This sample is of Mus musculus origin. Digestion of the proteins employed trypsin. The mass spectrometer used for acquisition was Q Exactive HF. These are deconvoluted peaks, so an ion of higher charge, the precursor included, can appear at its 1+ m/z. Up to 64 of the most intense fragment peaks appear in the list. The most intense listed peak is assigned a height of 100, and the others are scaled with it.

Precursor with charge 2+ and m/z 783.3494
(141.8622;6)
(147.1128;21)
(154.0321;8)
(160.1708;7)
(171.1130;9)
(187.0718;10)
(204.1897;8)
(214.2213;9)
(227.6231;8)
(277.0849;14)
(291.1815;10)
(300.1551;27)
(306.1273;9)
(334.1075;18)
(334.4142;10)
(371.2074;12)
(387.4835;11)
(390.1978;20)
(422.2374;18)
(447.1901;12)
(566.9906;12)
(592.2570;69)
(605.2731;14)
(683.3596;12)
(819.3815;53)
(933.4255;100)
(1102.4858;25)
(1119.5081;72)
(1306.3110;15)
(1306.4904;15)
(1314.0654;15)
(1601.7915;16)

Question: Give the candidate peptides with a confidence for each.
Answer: LGEM(+15.99)WNNLSDNEK (99%)

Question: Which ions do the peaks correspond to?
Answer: 147.1128 y1, 390.1978 y3, 592.2570 y5, 819.3815 y7, 933.4255 y8, 1119.5081 y9, 171.1130 b2, 300.1551 b3, 447.1901 b4, 1102.4858 y9-NH3, 187.0718 int(GE), 277.0849 int(EM(+15.99)), 334.1075 int(GEM(+15.99))

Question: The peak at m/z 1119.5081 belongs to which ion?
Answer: That peak, m/z 1119.5081, is y9: the last 9 residues (WNNLSDNEK), charge 1+.

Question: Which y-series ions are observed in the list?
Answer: y1, y3, y5, y7, y8 and y9.